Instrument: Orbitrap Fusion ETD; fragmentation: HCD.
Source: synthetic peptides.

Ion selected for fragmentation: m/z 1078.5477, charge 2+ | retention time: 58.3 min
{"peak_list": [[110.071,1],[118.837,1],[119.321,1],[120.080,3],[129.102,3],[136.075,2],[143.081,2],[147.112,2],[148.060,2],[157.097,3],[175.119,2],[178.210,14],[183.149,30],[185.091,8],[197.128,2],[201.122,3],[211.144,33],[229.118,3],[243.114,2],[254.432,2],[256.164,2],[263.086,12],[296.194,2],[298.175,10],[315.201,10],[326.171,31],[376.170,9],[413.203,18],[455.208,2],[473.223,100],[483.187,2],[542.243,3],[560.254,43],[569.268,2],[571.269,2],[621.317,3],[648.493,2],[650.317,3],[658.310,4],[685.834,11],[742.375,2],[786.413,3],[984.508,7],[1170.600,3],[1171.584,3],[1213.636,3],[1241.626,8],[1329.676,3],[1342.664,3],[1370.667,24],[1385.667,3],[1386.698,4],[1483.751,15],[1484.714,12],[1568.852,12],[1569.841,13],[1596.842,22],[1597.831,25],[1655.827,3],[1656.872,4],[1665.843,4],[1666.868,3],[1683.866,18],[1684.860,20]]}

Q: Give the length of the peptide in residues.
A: Residue count: 20.

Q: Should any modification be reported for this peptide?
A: No modification to report.

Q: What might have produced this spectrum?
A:
1. AALSDAELGRWAELLSPLDE 0.98

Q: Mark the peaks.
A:
m/z 148.060: y1
m/z 263.086: y2
m/z 376.170: y3
m/z 473.223: y4
m/z 560.254: y5
m/z 786.413: y7
m/z 143.081: b2
m/z 256.164: b3
m/z 658.310: b7
m/z 984.508: b10
m/z 1170.600: b11
m/z 1241.626: b12
m/z 621.317: b12^2
m/z 1370.667: b13
m/z 685.834: b13^2
m/z 1483.751: b14
m/z 742.375: b14^2
m/z 1596.842: b15
m/z 1683.866: b16
m/z 455.208: y4-H2O
m/z 542.243: y5-H2O
m/z 1665.843: b16-H2O
m/z 1213.636: a12
m/z 1342.664: a13
m/z 1568.852: a15
m/z 157.097: SP-CO internal
m/z 183.149: PL-CO internal
m/z 185.091: SP internal
m/z 201.122: LS internal
m/z 211.144: PL internal
m/z 229.118: LD internal
m/z 298.175: LSP internal
m/z 326.171: PLD internal
m/z 413.203: SPLD internal
m/z 1171.584: b11 13C
m/z 1569.841: a15 13C
m/z 1597.831: b15 13C
m/z 1666.868: b16-H2O 13C
m/z 1684.860: b16 13C

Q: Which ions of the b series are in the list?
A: b2, b3, b7, b10, b11, b12, b13, b14, b15 and b16.

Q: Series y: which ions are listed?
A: y1, y2, y3, y4, y5 and y7.